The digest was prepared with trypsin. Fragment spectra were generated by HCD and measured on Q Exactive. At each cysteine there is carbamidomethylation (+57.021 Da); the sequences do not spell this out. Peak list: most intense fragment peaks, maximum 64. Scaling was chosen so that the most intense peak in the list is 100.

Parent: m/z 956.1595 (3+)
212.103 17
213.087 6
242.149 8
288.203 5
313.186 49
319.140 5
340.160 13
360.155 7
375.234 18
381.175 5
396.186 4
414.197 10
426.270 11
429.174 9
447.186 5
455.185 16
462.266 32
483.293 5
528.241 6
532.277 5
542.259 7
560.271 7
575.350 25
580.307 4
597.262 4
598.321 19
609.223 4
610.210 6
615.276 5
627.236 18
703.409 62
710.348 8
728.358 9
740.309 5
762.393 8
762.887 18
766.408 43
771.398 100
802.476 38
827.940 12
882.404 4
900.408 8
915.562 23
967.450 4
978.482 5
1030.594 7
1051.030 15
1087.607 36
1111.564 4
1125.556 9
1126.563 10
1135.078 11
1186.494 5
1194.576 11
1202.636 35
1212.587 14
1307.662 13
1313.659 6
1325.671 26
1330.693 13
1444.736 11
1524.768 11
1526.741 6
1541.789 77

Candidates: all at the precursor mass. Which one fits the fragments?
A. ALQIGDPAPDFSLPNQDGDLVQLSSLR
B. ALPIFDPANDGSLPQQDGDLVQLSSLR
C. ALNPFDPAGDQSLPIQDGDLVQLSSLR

It is A, ALQIGDPAPDFSLPNQDGDLVQLSSLR.

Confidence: very strong, 99%
Fragment annotation:
y2	288.203
y3	375.234
y4	462.266
y5	575.350
y6	703.409
y7	802.476
y8	915.562
y9	1030.594
y10	1087.607
y11	1202.636
y12	1330.693
y13	1444.736
y14	1541.789
y14²⁺	771.398
y15²⁺	827.940
y19²⁺	1051.030
y21²⁺	1135.078
b3	313.186
b4	426.270
b5	483.293
b6	598.321
b8	766.408
b10	978.482
b11	1125.556
b12	1212.587
b13	1325.671
y12-NH3	1313.659
y14-NH3	1524.768
y14-H2O²⁺	762.393
y14-NH3²⁺	762.887
y21-NH3²⁺	1126.563
b6-H2O	580.307
b12-H2O	1194.576
b13-H2O	1307.662
int PN	212.103
int DP	213.087
int LQ	242.149
int PNQ	340.160
int PDF	360.155
int DPAP	381.175
int QIGD	414.197
int PDFS	447.186
int PNQD	455.185
int PAPDF	528.241
int PDFSL	560.271
int PAPDFS	615.276
int PNQDGD	627.236